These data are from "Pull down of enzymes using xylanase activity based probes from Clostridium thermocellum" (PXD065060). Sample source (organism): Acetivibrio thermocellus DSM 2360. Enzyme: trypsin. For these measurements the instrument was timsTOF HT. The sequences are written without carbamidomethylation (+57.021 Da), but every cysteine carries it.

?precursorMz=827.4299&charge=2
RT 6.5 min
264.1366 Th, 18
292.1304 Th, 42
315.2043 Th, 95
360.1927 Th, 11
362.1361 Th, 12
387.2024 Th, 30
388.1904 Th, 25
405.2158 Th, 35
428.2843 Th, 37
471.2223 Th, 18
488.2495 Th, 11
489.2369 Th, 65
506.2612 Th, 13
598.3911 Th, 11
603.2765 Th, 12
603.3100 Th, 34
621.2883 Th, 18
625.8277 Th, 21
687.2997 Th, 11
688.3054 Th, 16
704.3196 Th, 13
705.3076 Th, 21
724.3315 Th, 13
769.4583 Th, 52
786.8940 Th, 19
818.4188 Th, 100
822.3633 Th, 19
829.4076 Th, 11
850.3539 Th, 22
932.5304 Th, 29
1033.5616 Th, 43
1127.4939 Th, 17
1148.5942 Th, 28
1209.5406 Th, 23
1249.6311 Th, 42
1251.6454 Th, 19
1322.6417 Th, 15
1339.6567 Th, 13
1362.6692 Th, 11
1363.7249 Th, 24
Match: QYITDTYNGAVIPAK
P(correct): 99%
PTMs: none
Formula: C75H116N18O24
Error: +2.6 ppm
Backbone bonds with an ion: 10 of 14
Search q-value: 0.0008
Source protein: Lipoprotein (Cthe_1555, A3DFQ2)
Position in protein: 277-291
Protein's organism: Acetivibrio thermocellus
Neutral mass: 1652.845 Da
Assignments:
prec-H2O++ 818.4188
y3+ 315.2043
b4-NH3+ 489.2369
y8+ 769.4583
y10+ 1033.5616
b2+ 292.1304
y12+ 1249.6311
y4+ 428.2843
b3+ 405.2158
b3-H2O+ 387.2024
y9+ 932.5304
y11+ 1148.5942
b3-NH3+ 388.1904
b11-NH3+ 1209.5406
b6-NH3+ 705.3076
b5+ 621.2883
a2+ 264.1366
b10+ 1127.4939
b12-NH3+ 1322.6417
b12+ 1339.6567
b4+ 506.2612
b6-H2O+ 704.3196
b5-H2O+ 603.2765
b4-H2O+ 488.2495
y6+ 598.3911